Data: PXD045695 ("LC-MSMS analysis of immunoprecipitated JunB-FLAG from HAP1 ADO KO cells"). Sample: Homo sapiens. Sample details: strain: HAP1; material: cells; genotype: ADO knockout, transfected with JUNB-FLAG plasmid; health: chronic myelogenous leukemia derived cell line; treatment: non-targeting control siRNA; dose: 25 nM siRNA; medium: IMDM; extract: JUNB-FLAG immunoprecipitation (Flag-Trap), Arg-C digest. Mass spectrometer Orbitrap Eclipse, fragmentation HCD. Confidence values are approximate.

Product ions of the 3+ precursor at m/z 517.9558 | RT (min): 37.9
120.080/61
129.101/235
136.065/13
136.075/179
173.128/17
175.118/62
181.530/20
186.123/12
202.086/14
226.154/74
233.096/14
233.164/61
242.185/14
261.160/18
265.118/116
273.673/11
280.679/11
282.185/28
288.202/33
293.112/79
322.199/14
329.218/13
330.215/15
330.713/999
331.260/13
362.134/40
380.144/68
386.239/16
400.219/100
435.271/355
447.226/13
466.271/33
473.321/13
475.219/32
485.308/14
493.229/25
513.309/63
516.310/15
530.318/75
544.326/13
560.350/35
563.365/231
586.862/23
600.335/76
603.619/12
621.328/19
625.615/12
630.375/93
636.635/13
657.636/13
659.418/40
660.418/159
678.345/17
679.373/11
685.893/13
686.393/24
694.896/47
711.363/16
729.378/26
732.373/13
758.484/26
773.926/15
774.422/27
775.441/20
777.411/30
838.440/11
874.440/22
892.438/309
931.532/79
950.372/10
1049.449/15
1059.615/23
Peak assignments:
175.118,y1
288.202,y2
435.271,y3
563.365,y4
282.185,y4(2+)
660.418,y5
330.713,y5(2+)
775.441,y6
931.532,y8
466.271,y8(2+)
530.318,y9(2+)
586.862,y10(2+)
630.375,y11(2+)
694.896,y12(2+)
293.112,b2
380.144,b3
493.229,b4
621.328,b5
678.345,b6
777.411,b7
892.438,b8
273.673,y4-17(2+)
322.199,y5-17(2+)
685.893,y12-18(2+)
362.134,b3-18
475.219,b4-18
265.118,a2
186.123,int KG
226.154,int PK
233.164,int FL-28
242.185,int LK
261.160,int FL
329.218,int SLK
386.239,int SLKG
400.219,int KGVD
120.080,Imm-F
136.075,Imm-Y
Likeliest peptide: YESLKGVDPKFLR, probability 0.99
Modified residues: none
Monoisotopic mass: 1550.8457 Da
Precursor mass error: -0.1 ppm
Cleavages seen: 12 of 12
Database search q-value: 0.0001
From protein: Large ribosomal subunit protein eL29 (RPL29, P47914)
Precursor neutral mass: 1550.846 Da
Residues whose order the peaks leave open: none